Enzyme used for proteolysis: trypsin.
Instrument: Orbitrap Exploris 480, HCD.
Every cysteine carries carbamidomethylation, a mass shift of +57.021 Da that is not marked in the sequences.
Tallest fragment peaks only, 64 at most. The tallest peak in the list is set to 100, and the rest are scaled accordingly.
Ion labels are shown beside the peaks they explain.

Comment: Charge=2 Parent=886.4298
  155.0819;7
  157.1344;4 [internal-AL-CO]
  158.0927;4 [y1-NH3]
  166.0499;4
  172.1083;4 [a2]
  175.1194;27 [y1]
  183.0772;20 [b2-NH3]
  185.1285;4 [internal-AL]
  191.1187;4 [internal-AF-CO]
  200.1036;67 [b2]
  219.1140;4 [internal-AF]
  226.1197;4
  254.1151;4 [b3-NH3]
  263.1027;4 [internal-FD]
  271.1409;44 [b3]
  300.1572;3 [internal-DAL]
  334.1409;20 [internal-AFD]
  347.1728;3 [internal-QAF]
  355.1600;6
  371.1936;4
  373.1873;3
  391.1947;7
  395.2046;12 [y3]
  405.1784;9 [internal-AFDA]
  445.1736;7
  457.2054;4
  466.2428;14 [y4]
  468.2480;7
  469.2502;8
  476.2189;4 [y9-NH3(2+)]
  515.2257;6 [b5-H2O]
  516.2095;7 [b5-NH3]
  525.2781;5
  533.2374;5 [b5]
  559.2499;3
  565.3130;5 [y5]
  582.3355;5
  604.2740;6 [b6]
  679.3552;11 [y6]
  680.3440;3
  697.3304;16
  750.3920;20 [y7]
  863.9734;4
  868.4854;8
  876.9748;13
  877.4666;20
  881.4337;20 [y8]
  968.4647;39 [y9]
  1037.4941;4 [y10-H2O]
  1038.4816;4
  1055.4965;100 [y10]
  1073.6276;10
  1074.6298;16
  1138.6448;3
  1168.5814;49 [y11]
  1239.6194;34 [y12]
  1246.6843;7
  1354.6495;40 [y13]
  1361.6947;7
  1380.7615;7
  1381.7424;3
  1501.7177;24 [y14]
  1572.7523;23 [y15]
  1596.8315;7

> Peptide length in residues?
Number of residues: 17.

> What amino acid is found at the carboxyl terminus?
R (arginine).

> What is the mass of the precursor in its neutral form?
It comes to 1770.845 Da, via (m/z − 1.00728) × 2.

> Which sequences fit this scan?
AQAFDALSSMANVAGYR [0.99]
Probable co-eluting peptide: GPVRDGDILTLLESER/2 at m/z 885.47, with b2 at 155.0819, y3 at 391.1947, b5 at 525.2781, b7 at 697.3304, y9 at 1073.6276